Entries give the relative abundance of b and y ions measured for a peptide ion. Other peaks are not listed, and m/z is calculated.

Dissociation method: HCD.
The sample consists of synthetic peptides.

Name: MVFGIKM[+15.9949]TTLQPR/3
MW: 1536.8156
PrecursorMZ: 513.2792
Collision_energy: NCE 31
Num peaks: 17
175.12 8 y1
231.12 28 b2
257.16 1 y4^2
272.17 19 y2
400.23 13 y3
435.21 2 b4
495.77 23 y8^2
513.31 41 y4
548.29 1 b5
552.32 4 y9^2
580.83 18 y10^2
614.36 10 y5
654.36 100 y11^2
703.89 20 y12^2
715.41 22 y6
862.45 17 y7
990.54 5 y8

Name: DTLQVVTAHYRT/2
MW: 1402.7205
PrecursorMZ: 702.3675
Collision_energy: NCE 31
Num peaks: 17
217.08 16 b2
276.17 9 y2
330.17 13 b3
439.23 12 y3
458.22 27 b4
537.79 9 y9^2
557.29 17 b5
576.29 22 y4
594.33 12 y10^2
642.84 3 b11^2
644.85 5 y11^2
647.33 27 y5
656.36 8 b6
748.37 70 y6
847.44 100 y7
946.51 69 y8
1074.57 31 y9

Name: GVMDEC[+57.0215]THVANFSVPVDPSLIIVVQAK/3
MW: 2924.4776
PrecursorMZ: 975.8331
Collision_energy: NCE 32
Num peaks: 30
147.11 12 y1
157.10 16 b2
218.15 12 y2
288.14 4 b3
346.21 19 y3
403.16 6 b4
445.28 32 y4
515.21 4 b9^2
534.34 11 y10^2
544.35 33 y5
607.75 7 b11^2
657.43 49 y6
681.28 6 b12^2
689.92 52 y13^2
739.45 7 y14^2
770.51 32 y7
883.60 10 y8
930.34 22 b8
970.63 8 y9
1029.41 37 b9
1067.68 100 y10
1100.45 22 b10
1182.71 45 y11
1214.49 17 b11
1281.78 12 y12
1361.56 13 b12
1378.83 83 y13
1448.59 9 b13
1547.66 20 b14
1743.78 4 b16

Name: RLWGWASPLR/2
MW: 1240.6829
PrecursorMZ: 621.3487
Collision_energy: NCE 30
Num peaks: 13
175.12 100 y1
385.26 4 y3
456.27 5 b3
472.29 5 y4
543.32 5 y5
699.37 7 b5
729.40 7 y6
770.41 16 b6
786.43 25 y7
857.44 69 b7
972.51 38 y8
1067.58 84 b9
1085.59 47 y9

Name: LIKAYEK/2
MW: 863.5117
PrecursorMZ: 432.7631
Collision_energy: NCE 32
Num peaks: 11
147.11 14 y1
227.18 8 b2
276.16 9 y2
319.68 11 y5^2
376.22 10 y6^2
426.31 4 b4
439.22 21 y3
510.26 49 y4
638.35 100 y5
718.41 1 b6
751.43 26 y6

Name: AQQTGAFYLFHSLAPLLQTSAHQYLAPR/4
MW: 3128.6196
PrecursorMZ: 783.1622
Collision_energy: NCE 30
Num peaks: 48
172.11 7 y3^2
175.12 5 y1
200.10 100 b2
272.17 23 y2
328.16 21 b3
343.21 23 y3
429.21 10 b4
442.74 16 y7^2
456.29 9 y4
478.26 5 y8^2
521.78 8 y9^2
532.29 7 y14^3
557.27 4 b6
572.30 16 y10^2
619.36 21 y5
636.33 9 y11^2
668.37 11 y18^3
692.87 16 y12^2
717.39 9 y19^3
747.41 30 y6
749.41 6 y13^2
755.08 6 y20^3
797.94 72 y14^2
809.44 13 y21^3
833.46 28 y15^2
858.46 17 y22^3
882.14 4 y23^3
884.47 32 y7
890.00 16 y16^2
901.15 33 y24^3
929.81 4 b25^3
933.52 38 y17^2
934.83 35 y25^3
955.51 21 y8
977.52 21 y26^3
994.03 3 b18^2
1002.04 43 y18^2
1042.54 29 y9
1075.58 19 y19^2
1132.12 7 y20^2
1143.59 30 y10
1213.65 7 y21^2
1271.65 22 y11
1287.19 4 y22^2
1322.71 2 y23^2
1384.73 8 y12
1594.87 14 y14
1665.91 2 y15

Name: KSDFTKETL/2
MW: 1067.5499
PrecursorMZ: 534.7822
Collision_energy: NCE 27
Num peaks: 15
132.10 21 y1
216.13 16 b2
233.15 74 y2
331.16 16 b3
418.71 11 b7^2
469.23 95 b8^2
478.23 53 b4
490.29 21 y4
579.28 21 b5
591.33 21 y5
707.37 32 b6
738.40 21 y6
836.41 47 b7
853.43 32 y7
940.46 100 y8

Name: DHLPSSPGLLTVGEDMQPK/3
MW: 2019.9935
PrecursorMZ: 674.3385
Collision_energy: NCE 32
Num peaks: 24
147.11 5 y1
244.17 48 y2
253.09 39 b2
366.18 49 b3
372.22 6 y3
396.19 10 b8^2
452.22 3 y8^2
452.73 13 b9^2
503.26 17 y4
509.27 6 b10^2
550.26 3 b5
559.80 6 b11^2
618.29 10 y5
637.29 16 b6
734.35 1 b7
747.33 12 y6
791.37 47 b8
804.36 100 y7
903.42 31 y8
904.45 65 b9
1004.47 35 y9
1017.54 14 b10
1117.56 6 y10
1118.58 8 b11

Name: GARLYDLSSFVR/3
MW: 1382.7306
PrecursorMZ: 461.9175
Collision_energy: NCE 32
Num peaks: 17
129.07 2 b2
175.12 13 y1
274.19 13 y2
285.17 6 b3
338.67 3 b6^2
395.22 1 b7^2
398.25 5 b4
421.26 24 y3
438.73 2 b8^2
508.29 53 y4
561.31 9 b5
595.32 69 y5
676.34 100 b6
708.40 6 y6
789.43 15 b7
823.43 3 y7
876.46 1 b8